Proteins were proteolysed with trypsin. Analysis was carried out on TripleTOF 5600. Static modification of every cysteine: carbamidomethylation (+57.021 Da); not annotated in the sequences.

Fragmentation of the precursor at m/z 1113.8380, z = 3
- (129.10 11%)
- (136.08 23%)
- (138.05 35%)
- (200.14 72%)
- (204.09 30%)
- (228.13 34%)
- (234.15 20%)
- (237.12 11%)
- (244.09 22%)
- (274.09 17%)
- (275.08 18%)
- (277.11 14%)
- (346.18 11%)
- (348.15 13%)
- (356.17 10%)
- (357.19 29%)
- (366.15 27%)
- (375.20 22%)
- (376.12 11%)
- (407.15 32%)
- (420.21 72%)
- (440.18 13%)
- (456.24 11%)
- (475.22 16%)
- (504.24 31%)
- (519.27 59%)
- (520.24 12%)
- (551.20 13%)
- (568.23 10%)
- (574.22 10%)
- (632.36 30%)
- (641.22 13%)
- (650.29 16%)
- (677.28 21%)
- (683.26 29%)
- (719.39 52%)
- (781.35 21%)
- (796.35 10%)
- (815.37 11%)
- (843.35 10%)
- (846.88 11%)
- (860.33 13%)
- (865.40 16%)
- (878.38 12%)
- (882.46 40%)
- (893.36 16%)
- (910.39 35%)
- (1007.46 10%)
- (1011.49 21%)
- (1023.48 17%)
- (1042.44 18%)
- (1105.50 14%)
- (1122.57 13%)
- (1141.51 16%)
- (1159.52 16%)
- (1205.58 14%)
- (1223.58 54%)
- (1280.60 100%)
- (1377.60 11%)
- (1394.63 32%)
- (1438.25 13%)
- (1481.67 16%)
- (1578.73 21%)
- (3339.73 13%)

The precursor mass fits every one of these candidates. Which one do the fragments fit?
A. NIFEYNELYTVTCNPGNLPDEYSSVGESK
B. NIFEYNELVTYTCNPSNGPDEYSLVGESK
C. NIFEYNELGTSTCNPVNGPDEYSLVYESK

B
b and y ions with a match: 12 for A, 19 for B and 7 for C.

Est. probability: 0.99
Labelled peaks: 234.15 y2 | 420.21 y4 | 519.27 y5 | 632.36 y6 | 719.39 y7 | 882.46 y8 | 1011.49 y9 | 1280.60 y12 | 1394.63 y13 | 1481.67 y14 | 1578.73 y15 | 846.88 y16++ | 228.13 b2 | 375.20 b3 | 504.24 b4 | 781.35 b6 | 910.39 b7 | 1023.48 b8 | 1223.58 b10 | 1377.60 y13-NH3 | 357.19 b3-H2O | 650.29 b5-NH3 | 893.36 b7-NH3 | 1105.50 b9-NH3 | 1205.58 b10-H2O | 200.14 a2 | 244.09 int(NE) | 407.15 int(EYN) | 456.24 int(NELV) | 568.23 int(PSNGPD) | 136.08 Imm-Y